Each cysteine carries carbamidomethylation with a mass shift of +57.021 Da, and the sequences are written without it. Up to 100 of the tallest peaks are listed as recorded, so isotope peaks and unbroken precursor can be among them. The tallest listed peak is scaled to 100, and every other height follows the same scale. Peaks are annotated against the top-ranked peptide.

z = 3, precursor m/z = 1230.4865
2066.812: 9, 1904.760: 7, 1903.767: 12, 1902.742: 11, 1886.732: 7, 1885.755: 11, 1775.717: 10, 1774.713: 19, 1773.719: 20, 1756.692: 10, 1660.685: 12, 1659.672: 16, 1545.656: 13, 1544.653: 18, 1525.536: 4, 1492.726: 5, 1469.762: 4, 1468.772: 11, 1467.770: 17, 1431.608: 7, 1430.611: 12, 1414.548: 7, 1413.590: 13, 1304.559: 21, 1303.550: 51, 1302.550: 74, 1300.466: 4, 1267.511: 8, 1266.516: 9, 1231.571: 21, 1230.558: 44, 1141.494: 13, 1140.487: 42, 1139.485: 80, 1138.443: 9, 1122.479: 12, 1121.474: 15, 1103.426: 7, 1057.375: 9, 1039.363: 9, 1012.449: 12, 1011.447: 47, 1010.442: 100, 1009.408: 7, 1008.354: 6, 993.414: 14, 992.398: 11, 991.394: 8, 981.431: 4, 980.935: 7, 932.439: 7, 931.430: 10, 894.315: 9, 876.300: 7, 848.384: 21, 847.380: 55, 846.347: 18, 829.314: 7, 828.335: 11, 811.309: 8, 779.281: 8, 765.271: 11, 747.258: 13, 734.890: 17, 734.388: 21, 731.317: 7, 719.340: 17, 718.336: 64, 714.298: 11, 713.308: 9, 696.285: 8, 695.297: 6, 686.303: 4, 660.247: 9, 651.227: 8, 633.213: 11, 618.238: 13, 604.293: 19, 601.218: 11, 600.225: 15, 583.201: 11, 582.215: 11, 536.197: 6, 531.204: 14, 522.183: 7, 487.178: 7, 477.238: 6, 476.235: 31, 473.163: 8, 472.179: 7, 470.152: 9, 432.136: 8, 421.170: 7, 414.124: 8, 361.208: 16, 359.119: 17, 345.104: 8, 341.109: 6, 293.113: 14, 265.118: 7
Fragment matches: internal YE-CO = 265.118 | internal YE = 293.113 | internal DDN = 345.104 | internal QDD = 359.119 | y3 = 361.208 | internal YEQ = 421.170 | internal DDNS = 432.136 | internal NDNQ = 472.179 | internal ENDN = 473.163 | y4 = 476.235 | y4 iso1 = 477.238 | internal QDDQ = 487.178 | internal DDQY = 522.183 | b5 = 531.204 | internal DYEQ = 536.197 | b6-H2O = 600.225 | y5 = 604.293 | b6 = 618.238 | b7-H2O = 713.308 | b7-NH3 = 714.298 | y6 = 718.336 | y6 iso1 = 719.340 | b7 = 731.317 | b8-H2O = 828.335 | b8-NH3 = 829.314 | b8 = 846.347 | y7 = 847.380 | y7 iso1 = 848.384 | b9-H2O = 991.394 | y8-NH3 = 993.414 | b9 = 1009.408 | y8 = 1010.442 | y8 iso1 = 1011.447 | y8 iso2 = 1012.449 | y9-H2O = 1121.474 | y9-H2O iso1 = 1122.479 | b10 = 1138.443 | y9 = 1139.485 | y9 iso1 = 1140.487 | y9 iso2 = 1141.494 | b11 = 1266.516 | b11 iso1 = 1267.511 | y10 = 1302.550 | y10 iso1 = 1303.550 | y10 iso2 = 1304.559 | y11-NH3 = 1413.590 | y11 = 1430.611 | y11 iso1 = 1431.608 | y12 = 1544.653 | y12 iso1 = 1545.656 | y13 = 1659.672 | y13 iso1 = 1660.685 | y14-NH3 = 1756.692 | y14 = 1773.719 | y14 iso1 = 1774.713 | y14 iso2 = 1775.717
ID: SVDDNSLDYEQDDQYENDNQYEYENQDDVK (99%)
Mods: none; Formula: C152H213N39O69; Bond coverage: 19 of 29; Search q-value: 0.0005; Neutral mass: 3688.438 Da; Order not fixed by the main ion series: S1-N5, D12-E16, D28-K30

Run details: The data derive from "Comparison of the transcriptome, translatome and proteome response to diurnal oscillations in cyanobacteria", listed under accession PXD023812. Sample species: Synechocystis sp. PCC 6803 substr. GT-I. Experimental condition: strain: PCC 6803 substrain GT-I; material: cells; medium: BG-11; setting: turbidostat photobioreactor, artificial day-night light regime, 7% CO2. Proteolytic enzyme: trypsin. The measurements used Q Exactive HF as the mass spectrometer and HCD for fragmentation.